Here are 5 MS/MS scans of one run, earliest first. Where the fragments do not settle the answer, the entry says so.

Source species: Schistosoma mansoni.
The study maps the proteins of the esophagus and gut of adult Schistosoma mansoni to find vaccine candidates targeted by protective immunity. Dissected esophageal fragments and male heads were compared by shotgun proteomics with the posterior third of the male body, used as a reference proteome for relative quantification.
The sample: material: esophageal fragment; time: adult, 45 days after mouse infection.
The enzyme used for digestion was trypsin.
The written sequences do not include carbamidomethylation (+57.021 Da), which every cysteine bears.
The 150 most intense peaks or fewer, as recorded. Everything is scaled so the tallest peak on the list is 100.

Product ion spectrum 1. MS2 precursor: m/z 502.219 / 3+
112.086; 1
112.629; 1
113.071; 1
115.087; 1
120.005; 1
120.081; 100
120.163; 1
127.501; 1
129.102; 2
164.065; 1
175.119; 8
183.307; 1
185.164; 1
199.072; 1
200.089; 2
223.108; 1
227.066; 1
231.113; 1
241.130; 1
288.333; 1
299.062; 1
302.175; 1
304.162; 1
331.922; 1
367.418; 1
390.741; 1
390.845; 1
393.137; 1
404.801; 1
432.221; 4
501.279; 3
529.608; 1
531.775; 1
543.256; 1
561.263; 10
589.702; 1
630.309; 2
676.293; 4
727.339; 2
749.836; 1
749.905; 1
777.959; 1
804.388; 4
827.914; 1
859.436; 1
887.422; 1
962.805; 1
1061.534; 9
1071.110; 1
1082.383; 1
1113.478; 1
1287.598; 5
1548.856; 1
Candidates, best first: unassigned

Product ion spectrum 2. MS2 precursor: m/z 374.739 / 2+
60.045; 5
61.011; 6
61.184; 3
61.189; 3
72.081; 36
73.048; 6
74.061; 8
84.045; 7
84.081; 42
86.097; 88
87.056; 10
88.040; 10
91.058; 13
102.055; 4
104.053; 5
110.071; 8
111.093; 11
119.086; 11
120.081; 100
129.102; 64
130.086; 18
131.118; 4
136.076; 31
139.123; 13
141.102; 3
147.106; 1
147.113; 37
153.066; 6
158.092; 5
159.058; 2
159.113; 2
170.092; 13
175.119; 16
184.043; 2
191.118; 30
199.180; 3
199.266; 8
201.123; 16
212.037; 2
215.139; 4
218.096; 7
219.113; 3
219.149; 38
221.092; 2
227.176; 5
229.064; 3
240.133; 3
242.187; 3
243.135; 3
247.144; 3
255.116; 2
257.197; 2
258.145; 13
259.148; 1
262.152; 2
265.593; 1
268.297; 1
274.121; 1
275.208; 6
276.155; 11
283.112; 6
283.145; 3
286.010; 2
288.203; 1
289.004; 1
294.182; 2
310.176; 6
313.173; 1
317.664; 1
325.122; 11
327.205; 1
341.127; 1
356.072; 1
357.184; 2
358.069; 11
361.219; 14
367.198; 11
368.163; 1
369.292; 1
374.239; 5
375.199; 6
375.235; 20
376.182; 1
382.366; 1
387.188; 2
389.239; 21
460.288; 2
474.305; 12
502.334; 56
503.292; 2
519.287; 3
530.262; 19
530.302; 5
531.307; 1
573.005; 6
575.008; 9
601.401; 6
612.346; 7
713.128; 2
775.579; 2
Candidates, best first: unassigned

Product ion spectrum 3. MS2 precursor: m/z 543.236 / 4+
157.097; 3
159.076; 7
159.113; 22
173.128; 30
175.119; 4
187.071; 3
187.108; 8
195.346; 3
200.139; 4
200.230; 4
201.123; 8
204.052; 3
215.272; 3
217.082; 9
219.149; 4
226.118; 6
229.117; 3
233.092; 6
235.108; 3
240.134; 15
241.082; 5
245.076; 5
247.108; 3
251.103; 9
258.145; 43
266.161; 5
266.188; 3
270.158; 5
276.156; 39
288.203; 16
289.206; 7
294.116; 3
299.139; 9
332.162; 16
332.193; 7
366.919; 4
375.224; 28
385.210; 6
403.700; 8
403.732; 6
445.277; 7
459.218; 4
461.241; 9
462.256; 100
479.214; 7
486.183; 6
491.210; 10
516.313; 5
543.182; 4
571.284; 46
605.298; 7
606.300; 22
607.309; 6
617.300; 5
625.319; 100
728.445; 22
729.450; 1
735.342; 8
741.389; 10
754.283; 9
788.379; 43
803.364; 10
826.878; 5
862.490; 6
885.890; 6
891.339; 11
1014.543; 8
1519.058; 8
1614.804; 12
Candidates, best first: not identified

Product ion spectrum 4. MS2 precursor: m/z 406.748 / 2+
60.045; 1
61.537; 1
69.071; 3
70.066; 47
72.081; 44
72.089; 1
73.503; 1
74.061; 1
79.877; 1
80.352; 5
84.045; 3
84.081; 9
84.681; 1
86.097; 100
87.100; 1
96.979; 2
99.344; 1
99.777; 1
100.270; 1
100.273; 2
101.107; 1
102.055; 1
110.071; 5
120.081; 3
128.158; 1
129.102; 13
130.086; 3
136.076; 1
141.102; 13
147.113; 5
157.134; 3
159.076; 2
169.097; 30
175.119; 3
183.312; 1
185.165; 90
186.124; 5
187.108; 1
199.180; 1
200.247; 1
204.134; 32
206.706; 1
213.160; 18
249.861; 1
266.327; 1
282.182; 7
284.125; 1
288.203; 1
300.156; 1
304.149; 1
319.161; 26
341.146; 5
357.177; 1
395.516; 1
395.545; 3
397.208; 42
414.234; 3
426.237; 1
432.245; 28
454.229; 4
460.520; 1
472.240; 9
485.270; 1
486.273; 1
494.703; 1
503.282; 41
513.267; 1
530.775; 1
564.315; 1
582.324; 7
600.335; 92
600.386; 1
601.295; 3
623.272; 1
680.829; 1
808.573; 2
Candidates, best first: no peptide assigned

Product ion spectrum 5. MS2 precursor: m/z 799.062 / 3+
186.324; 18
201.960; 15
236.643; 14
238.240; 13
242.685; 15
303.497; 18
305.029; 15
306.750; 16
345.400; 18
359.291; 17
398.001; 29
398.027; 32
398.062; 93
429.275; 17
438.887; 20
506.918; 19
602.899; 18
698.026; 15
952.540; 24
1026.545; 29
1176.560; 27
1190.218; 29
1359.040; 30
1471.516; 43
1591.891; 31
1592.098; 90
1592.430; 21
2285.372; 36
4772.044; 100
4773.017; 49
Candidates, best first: not identified